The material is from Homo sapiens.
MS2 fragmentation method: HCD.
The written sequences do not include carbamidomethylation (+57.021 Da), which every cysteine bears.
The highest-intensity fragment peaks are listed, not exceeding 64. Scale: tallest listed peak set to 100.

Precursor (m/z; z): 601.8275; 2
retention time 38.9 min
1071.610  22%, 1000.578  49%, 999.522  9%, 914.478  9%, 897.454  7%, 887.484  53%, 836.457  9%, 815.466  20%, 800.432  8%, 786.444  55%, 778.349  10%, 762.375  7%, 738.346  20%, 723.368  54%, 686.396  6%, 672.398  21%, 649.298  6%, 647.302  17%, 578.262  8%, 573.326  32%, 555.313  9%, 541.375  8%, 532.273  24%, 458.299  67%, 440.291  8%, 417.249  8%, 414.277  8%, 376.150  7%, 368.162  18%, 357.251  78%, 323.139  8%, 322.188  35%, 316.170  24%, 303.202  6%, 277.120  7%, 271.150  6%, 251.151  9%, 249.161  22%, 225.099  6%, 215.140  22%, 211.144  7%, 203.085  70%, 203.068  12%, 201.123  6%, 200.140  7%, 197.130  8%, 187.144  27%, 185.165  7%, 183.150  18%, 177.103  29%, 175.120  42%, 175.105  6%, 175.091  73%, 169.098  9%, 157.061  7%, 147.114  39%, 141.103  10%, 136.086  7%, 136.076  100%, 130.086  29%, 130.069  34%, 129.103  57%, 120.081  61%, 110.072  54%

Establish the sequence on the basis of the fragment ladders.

Precursor record: m/z 601.8275 | charge 2+ | neutral mass 1201.640 Da.

Here is the y series, read from the C-terminus and starting from water plus a proton (19.018):
y1 147.114: +128.096 = K
y3 357.251: +210.137 = a gap (could be L/I + P, in either order)
y4 458.299: +101.048 = T
y5 573.326: +115.027 = D
y6 672.398: +99.072 = V
y7 786.444: +114.046 = N
y8 887.484: +101.040 = T
y9 1000.578: +113.094 = L/I
y10 1071.610: +71.032 = A
MH+ - last y ion: 131.04 = M

Series: b; read from: N-terminus; start: a proton (1.007):
b2 203.085: +202.078 = a gap (could be A + M, or D + S, or T + T, in either order)
b3 316.170: +113.085 = L/I

Sequence with mass gaps: MALTNVDT[210.137 Da]K. Leu and Ile weigh the same, so both are written L.

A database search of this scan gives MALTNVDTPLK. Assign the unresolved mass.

210.137: PL, 210.137 by calculation
Whole peptide: calculated 1201.638 Da, measured 1201.640.

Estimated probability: 99%
Annotation: y3 (357.251) | a2 (175.091) | b2 (203.085) | y4 (458.299) | y1-H2O (129.103) | y7 (786.444) | y8 (887.484) | y9 (1000.578) | y1 (147.114) | y5 (573.326) | y1-NH3 (130.086) | int LT-CO (187.144) | b3 (316.170) | y10 (1071.610) | int LT (215.140) | y6 (672.398) | int PL-CO (183.150) | y5-H2O (555.313) | y4-H2O (440.291) | int LT-H2O (197.130) | int PL (211.144)